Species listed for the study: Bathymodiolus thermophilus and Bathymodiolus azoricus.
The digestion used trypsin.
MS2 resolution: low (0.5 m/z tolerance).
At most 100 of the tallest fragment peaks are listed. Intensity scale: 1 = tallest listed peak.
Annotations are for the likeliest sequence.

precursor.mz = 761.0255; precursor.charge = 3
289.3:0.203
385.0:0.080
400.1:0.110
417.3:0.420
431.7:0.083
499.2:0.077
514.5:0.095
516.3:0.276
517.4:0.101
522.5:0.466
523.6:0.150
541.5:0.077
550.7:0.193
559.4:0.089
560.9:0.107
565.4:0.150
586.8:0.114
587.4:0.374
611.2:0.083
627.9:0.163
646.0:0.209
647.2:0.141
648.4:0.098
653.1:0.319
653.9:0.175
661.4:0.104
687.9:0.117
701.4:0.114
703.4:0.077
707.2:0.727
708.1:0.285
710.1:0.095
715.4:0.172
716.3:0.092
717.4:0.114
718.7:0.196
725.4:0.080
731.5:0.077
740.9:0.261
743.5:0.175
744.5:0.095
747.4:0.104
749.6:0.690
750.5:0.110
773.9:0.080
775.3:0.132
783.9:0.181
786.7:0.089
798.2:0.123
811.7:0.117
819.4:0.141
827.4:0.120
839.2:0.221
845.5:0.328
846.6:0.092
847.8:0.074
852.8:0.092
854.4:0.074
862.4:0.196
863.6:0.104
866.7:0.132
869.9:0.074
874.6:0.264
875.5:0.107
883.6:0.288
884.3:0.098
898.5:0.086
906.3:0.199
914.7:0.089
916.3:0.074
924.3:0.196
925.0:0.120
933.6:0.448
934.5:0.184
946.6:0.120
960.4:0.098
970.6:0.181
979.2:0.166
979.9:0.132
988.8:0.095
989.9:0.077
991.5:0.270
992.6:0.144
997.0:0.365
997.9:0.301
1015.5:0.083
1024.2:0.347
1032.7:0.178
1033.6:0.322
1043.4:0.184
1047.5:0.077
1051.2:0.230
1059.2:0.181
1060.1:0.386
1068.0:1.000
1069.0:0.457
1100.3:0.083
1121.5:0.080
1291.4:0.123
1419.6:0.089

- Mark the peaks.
  m/z 289.3: y3+ +AAK
m/z 417.3: y4+ +Q
m/z 516.3: y5+ +V
m/z 587.4: y6+ +A
m/z 715.4: y7+ +Q
m/z 862.4: y8+ +M[+15.9949]
m/z 431.7: y8++
m/z 991.5: y9+ +E
m/z 560.9: y10++ +E
m/z 661.4: y12++ +SN
m/z 559.4: b5+
m/z 717.4: b7+ +SA
m/z 845.5: b8+ +Q
m/z 960.4: b9+ +D
m/z 1047.5: b10+ +S
m/z 646.0: b12++ +NE
m/z 1419.6: b13+ +E
m/z 783.9: b14++ +M[+15.9949]
m/z 883.6: b16++ +QA
m/z 997.0: b18++ +VQ
m/z 1032.7: b19++ +A
m/z 1068.0: b20++ +A
m/z 499.2: y5-NH3+
m/z 773.9: y14-H2O++
m/z 827.4: b8-H2O+
m/z 701.4: b13-H2O++
m/z 874.6: b16-H2O++
m/z 1059.2: b20-H2O++
m/z 517.4: y5+ iso1
m/z 716.3: y7+ iso1
m/z 846.6: b8+ iso1
m/z 863.6: y8+ iso1
m/z 992.6: y9+ iso1

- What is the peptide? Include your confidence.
  KLTSESAQDSNEEM[+15.9949]QAVQAAK (firm)

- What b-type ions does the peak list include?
  b5, b7, b8, b9, b10, b12, b13, b14, b16, b18, b19 and b20.